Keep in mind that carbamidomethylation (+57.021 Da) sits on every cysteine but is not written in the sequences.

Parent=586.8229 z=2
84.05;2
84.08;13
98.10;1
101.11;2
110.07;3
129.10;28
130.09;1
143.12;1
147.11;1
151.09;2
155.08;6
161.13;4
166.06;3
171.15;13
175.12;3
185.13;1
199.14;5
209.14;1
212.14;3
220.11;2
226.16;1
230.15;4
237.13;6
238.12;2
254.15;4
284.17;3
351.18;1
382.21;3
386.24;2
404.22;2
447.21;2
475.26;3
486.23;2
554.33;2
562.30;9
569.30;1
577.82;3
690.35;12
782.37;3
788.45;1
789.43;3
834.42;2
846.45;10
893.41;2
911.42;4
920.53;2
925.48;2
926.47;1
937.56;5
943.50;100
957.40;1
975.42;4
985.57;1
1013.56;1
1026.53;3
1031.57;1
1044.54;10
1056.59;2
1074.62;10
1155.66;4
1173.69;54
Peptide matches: {"KTPGVQSAGATR": "very strong"}
PTMs: none
Calculated mass: 1171.6309 Da
Precursor error: +0.3 ppm
Bond coverage: 9 of 11
Protein match: Thermophilic serine proteinase (SRIMR7_31970, A0ABY3Z8Z8)
Protein's organism: Streptomyces rimosus
Residues the ladder does not order: G9-T11
Assignments:
- y(10), 943.50
- imm. K-17, 84.08
- y(7), 690.35
- y(11), 1044.54
- y(9), 846.45
- y(6), 562.30
- int(PG), 155.08
- int(PGV), 254.15
- b(2), 230.15
- y(1), 175.12
- y(11)-18, 1026.53
- precursor-18^2, 577.82
- y(8), 789.43
- y(5), 475.26
- b(2)-18, 212.14
- int(PGVQ), 382.21
- y(10)-18, 925.48
- a(1), 101.11
- y(4), 404.22
- imm. Q-17, 84.05
- y(10)-17, 926.47

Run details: Source organism: Streptomyces rimosus subsp. rimosus. Sample details: material: cells. The digest was prepared with trypsin. Instrument of acquisition: Q Exactive HF. The software merged each recognised isotope cluster into one peak at charge 1.